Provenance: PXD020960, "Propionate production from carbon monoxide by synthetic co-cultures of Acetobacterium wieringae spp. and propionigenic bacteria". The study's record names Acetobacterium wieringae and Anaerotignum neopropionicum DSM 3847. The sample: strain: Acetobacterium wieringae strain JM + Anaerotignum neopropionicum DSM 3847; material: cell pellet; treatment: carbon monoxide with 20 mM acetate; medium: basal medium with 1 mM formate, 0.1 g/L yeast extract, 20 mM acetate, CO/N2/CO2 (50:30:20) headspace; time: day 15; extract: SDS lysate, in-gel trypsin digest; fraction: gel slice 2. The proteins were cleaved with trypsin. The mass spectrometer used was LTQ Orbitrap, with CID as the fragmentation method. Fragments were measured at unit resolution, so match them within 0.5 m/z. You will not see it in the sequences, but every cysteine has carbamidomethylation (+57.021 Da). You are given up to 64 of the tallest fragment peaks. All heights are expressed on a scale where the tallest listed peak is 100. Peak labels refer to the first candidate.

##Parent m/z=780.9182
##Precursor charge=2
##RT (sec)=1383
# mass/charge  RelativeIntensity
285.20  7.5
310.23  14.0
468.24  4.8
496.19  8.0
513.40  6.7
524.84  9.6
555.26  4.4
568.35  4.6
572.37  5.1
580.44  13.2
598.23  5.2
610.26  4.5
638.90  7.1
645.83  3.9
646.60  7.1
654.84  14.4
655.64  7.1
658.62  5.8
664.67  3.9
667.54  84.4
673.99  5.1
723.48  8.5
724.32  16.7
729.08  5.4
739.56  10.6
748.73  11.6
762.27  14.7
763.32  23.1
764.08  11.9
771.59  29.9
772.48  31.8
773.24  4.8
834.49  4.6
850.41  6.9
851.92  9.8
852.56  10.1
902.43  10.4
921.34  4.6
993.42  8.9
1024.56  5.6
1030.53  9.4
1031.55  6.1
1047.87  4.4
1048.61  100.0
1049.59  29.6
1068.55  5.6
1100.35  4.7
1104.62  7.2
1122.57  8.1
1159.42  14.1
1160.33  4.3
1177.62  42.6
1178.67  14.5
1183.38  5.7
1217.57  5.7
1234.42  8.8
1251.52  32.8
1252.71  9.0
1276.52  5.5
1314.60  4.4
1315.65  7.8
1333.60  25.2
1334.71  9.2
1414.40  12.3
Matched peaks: y2 +YK at 310.23, y4 +EE at 568.35, y7 +GKV at 852.56, y9 +PV at 1048.61, y9(2+) at 524.84, y10 +E at 1177.62, y11 +V at 1276.52, y11(2+) at 638.90, y12 +G at 1333.60, y13(2+) +I at 724.32, b3 +NIG at 285.20, b5 +VE at 513.40, b6 +P at 610.26, b10 at 993.42, b11 +E at 1122.57, b12 +E at 1251.52, y7-H2O at 834.49, y9-H2O at 1030.53, y10-H2O(2+) at 580.44, y12-H2O at 1315.65, b5-NH3 at 496.19, b11-H2O at 1104.62, y5 or y12(2+) at 667.54, y9 M+1 at 1049.59, y10 M+1 at 1178.67, b12 M+1 at 1252.71, y12 M+1 at 1334.71
Likeliest peptide: NIGVEPVGKVEEYK
Match confidence: 0.99
Intensity explained: 60%
Bond coverage: 10 of 13
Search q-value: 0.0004
Protein's organism: Anaerotignum neopropionicum
Precursor neutral mass: 1559.822 Da
Order not fixed by the main ion series: G8-V10, Y13-K14